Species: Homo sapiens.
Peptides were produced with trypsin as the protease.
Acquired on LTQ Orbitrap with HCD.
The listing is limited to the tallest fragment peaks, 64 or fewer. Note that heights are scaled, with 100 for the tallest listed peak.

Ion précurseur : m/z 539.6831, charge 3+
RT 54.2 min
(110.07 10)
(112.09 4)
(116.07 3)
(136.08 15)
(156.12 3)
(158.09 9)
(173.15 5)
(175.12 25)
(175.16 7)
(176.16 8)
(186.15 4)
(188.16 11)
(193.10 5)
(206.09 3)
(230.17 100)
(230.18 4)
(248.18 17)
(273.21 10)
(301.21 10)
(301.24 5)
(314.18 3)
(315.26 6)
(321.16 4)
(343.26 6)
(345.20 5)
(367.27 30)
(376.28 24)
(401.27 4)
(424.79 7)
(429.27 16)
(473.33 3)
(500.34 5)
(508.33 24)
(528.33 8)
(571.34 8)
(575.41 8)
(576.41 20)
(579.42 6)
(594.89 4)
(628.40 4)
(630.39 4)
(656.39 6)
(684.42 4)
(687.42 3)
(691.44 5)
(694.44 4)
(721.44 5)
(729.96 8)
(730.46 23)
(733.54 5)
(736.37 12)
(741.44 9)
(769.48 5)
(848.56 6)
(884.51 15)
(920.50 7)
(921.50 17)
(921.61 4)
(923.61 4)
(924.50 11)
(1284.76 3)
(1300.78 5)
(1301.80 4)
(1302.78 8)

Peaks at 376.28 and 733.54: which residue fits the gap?
Measured gap 357.26 versus residue mass 357.26: a match to lysine (K) with a TMT 6/10/11-plex tag.

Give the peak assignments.
whole tag (230.17), a1 (273.21), b1 (301.21), y2²⁺ (367.27), y1 (376.28), a2 (401.27), y3²⁺ (424.79), b2 (429.27), a3 (500.34), b3 (528.33), y6²⁺ (594.89), a4 (628.40), b4 (656.39), y2 (733.54), b5 (769.48), y3 (848.56), b6 (884.51)

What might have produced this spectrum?
1. [TMT6plex]-AQVQLN[Deamidated]K[TMT6plex]K[TMT6plex] [0.99]

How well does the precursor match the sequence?
The calculated value is m/z 539.6816, and the resulting error is +2.8 ppm.

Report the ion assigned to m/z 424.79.
m/z 424.79 is labelled y3²⁺, which refers to the last 3 residues (NKK), charge 2+.

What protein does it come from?
DNA topoisomerase 2-alpha (TOP2A, P11388), residues 419 to 426.

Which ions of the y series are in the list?
y1, y2, y3 and y6.